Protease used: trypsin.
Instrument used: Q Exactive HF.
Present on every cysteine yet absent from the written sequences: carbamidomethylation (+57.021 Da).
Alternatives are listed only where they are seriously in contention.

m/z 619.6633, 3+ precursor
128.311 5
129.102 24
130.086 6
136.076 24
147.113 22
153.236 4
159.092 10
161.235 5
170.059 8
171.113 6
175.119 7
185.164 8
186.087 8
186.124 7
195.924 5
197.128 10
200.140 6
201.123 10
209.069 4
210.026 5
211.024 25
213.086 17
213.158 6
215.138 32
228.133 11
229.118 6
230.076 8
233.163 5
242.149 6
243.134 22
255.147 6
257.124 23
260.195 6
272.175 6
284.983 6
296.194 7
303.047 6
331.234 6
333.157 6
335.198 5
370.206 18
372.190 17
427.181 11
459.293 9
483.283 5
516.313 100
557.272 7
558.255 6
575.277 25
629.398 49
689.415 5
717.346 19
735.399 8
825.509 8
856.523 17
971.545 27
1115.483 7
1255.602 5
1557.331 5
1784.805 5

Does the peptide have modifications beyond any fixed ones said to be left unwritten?
None.

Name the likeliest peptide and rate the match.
{"ELFANPDVDGGLIGGAALK": 0.99}

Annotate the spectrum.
{"129.102": "y1-H2O", "130.086": "y1-NH3", "147.113": "y1", "171.113": "GL internal", "186.087": "AN internal", "213.086": "PD internal", "215.138": "a2", "228.133": "GGL internal", "230.076": "DGG internal", "243.134": "b2", "257.124": "GGAA internal", "260.195": "y2", "331.234": "y3", "333.157": "FAN internal", "372.190": "b3-H2O", "427.181": "PDVD internal", "459.293": "y5", "516.313": "y6", "557.272": "b5-H2O", "558.255": "b5-NH3", "575.277": "b5", "629.398": "y7", "856.523": "y10", "971.545": "y11"}

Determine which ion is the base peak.
Peak m/z 516.313 -> y6: the last 6 residues (GGAALK), charge 1+.

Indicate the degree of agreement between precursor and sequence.
Computed m/z 619.6633, giving 0.0 ppm error.